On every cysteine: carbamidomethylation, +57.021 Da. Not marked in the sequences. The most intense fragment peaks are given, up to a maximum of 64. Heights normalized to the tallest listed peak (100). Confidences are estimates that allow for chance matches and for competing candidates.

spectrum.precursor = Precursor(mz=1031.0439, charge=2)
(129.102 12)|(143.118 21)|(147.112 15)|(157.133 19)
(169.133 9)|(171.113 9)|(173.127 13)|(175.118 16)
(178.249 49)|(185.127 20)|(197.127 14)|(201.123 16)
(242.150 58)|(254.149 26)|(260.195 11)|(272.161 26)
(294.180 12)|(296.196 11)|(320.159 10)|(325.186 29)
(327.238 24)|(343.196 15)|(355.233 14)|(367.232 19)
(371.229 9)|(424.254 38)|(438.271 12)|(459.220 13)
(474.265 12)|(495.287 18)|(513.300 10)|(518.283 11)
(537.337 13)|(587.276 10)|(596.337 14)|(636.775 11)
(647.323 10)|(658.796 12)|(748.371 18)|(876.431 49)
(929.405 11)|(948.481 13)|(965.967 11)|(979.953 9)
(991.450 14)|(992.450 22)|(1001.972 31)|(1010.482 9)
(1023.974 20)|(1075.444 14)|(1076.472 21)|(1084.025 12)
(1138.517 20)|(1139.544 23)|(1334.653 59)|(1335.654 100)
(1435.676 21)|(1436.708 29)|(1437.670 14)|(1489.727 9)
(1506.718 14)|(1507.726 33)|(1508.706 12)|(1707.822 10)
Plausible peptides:
1) ALGITVATPVFDGATEEEIK (confidence 0.99)
Calculated mass: 2060.0678 Da
Precursor error: +2.7 ppm
Explained intensity: 40%
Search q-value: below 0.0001
Observed mass: 2060.073 Da
Peak identities: 129.10 (y(1)-H2O) | 147.11 (y(1)) | 157.13 (a(2)) | 185.13 (b(2)) | 242.15 (b(3)) | 254.15 (internal GIT-H2O) | 260.20 (y(2)) | 272.16 (internal GIT) | 327.24 (a(4)) | 355.23 (b(4)) | 371.23 (y(3)-H2O) | 438.27 (b(5)-H2O) | 459.22 (internal PVFD) | 518.28 (y(4)) | 537.34 (b(6)-H2O) | 587.28 (internal PVFDGA) | 647.32 (y(5)) | 748.37 (y(6)) | 876.43 (y(8)) | 991.45 (y(9)) | 1138.52 (y(10)) | 1334.65 (y(12)) | 1435.68 (y(13)) | 1489.73 (y(14)-NH3) | 1506.72 (y(14))

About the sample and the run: Taxon: Moorella thermoacetica ATCC 39073. Sample details: strain: ATCC 39073. Proteins were cut into peptides with trypsin. Mass spectrometer: Orbitrap Fusion Lumos. Fragmentation method: HCD.